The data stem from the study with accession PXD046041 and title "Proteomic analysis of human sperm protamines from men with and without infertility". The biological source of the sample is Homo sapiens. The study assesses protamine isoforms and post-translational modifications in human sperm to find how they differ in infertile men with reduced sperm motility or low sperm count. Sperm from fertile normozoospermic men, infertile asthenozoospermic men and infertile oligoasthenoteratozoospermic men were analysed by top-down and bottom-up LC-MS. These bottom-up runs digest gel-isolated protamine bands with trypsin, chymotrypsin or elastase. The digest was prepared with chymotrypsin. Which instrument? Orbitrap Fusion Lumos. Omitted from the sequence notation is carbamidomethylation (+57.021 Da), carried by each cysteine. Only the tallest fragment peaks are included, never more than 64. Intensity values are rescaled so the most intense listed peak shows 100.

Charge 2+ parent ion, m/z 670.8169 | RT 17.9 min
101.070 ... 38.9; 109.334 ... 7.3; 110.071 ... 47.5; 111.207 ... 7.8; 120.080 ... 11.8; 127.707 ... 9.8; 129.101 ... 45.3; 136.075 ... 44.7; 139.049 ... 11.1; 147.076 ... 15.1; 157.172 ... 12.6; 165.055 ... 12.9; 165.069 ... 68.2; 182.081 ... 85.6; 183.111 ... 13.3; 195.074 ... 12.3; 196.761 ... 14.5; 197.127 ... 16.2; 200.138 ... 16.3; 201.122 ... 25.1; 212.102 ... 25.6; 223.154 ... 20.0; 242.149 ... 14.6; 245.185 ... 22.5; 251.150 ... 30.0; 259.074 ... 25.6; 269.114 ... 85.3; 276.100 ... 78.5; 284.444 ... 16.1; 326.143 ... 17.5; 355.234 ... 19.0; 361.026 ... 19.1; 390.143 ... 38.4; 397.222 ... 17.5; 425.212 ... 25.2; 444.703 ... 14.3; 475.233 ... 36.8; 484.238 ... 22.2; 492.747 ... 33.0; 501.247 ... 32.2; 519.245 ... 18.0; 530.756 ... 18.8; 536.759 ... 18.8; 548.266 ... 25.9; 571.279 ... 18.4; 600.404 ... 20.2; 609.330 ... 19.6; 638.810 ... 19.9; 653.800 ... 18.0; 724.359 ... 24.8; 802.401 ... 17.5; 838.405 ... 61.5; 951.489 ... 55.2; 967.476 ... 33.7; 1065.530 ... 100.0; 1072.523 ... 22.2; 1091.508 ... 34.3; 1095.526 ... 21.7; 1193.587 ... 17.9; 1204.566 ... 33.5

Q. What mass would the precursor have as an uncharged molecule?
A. Subtract 1.00728 from the m/z and multiply the result by 2: 1339.619 Da.

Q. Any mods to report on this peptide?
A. Yes. Modification entry: oxidation on M1.

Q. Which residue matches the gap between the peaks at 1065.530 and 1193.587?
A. Taking the difference yields 128.057, in agreement with glutamine (Q), residue mass 128.059.

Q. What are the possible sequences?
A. M(ox)QNLNDRLASY (confidence 0.99)

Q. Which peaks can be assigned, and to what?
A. {"y9": 1065.530, "y1": 182.081, "y2": 269.114, "b2": 276.100, "y7": 838.405, "y8": 951.489, "Y immonium": 136.075, "Q immonium": 101.070, "b3": 390.143, "b8^2": 501.247, "b2-CH4SO": 212.102, "b2-NH3": 259.074, "y6": 724.359, "b9": 1072.523, "y5": 609.330, "b9^2": 536.759, "b10-H2O^2": 571.279, "y10": 1193.587, "b3-CH4SO": 326.143, "b7^2": 444.703}

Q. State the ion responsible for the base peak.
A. The ion observed at m/z 1065.530 is y9. It represents the last 9 residues (NLNDRLASY), charge 1+.

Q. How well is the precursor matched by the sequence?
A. That is an error of +0.1 ppm, since the calculated m/z is 670.8168.